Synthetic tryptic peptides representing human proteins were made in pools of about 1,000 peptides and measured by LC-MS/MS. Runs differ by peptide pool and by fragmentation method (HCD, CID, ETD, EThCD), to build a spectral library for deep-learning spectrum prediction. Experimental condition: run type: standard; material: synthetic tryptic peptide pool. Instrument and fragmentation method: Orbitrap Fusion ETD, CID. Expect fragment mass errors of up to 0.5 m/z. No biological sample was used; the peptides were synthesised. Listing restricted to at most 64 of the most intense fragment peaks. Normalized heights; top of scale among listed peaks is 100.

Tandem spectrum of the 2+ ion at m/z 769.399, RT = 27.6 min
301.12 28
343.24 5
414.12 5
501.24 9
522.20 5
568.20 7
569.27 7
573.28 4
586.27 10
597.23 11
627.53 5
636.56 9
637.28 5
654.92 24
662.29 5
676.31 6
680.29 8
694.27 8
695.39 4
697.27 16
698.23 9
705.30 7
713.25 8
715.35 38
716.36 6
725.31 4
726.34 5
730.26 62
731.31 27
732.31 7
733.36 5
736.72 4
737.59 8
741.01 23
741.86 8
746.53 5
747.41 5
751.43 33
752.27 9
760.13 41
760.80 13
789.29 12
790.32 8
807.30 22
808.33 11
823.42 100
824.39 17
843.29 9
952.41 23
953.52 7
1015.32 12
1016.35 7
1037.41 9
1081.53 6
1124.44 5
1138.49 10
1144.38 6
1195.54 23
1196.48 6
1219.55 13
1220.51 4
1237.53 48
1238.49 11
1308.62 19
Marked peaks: {"y3+": 301.12, "b3+": 343.24, "y4+": 414.12, "y5+": 501.24, "b6-H2O+": 568.20, "b6+": 586.27, "y14++": 654.92, "b7-H2O+": 697.27, "b7+": 715.35, "b7+ iso1": 716.36, "y8+": 726.34, "parent-H2O++": 760.13, "y9+": 823.42, "y9+ iso1": 824.39, "y10+": 952.41, "y10+ iso1": 953.52, "b11+": 1037.41, "y11+": 1081.53, "b12+": 1124.44, "y12+": 1138.49, "y13+": 1195.54, "y13+ iso1": 1196.48, "b13-H2O+": 1219.55, "b13+": 1237.53, "b13+ iso1": 1238.49, "y14+": 1308.62}
Ranking:
1. TQLGGEEPPGASLPGK	almost certain, 99%
Modifications: none
Molecular formula: C66H108N18O24
Intensity explained: 55%
Backbone bonds with an ion: 10 of 15
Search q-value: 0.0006
Neutral mass: 1536.783 Da